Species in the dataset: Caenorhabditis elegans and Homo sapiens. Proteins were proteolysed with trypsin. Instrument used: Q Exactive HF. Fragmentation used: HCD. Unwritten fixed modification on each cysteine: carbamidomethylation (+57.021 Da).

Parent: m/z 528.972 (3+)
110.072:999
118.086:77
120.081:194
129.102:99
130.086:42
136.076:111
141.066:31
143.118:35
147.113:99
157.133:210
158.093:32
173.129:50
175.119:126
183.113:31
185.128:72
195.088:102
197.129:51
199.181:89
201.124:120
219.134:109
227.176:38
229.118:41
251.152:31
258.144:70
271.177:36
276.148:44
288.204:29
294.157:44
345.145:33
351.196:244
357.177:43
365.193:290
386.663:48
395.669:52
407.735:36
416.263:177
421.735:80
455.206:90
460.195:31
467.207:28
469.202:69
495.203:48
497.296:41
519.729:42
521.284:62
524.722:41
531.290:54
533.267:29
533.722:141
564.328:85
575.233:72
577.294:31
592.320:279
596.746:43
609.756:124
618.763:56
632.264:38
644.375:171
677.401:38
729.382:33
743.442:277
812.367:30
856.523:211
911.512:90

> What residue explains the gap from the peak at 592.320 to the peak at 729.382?
The peaks are 137.062 apart, matching histidine (H) with residue mass 137.059.

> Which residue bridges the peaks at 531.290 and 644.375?
Observed 113.085, residue mass 113.084, matched to leucine or isoleucine (L/I).

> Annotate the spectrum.
y1 +R 175.12, y2 +L 288.20, y3 +Q 416.26, y4 +D 531.29, y5 +L 644.38, y6 +V 743.44, y7 +L 856.52, y8²⁺ +H 497.30, b2 +HG 195.09, b3 +V 294.16, b5 +LN 521.28, b6 +A 592.32, b7 +H 729.38, b7²⁺ 365.19, b8²⁺ +L 421.74, y1-NH3 158.09, y2-NH3 271.18, b3-H2O 276.15, a6 564.33, LD-CO internal 201.12, LD internal 229.12, HL internal 251.15, LDQ internal 357.18, immonium H 110.07

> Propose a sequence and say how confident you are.
HGVLNAHLVLDQLR [99%]

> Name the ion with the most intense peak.
The signal at m/z 110.072 corresponds to immonium H, namely the immonium ion of histidine.

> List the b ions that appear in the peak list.
b2, b3, b5, b6, b7 and b8.

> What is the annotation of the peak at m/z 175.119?
It is y1 at m/z 175.119: the last residue (R), charge 1+.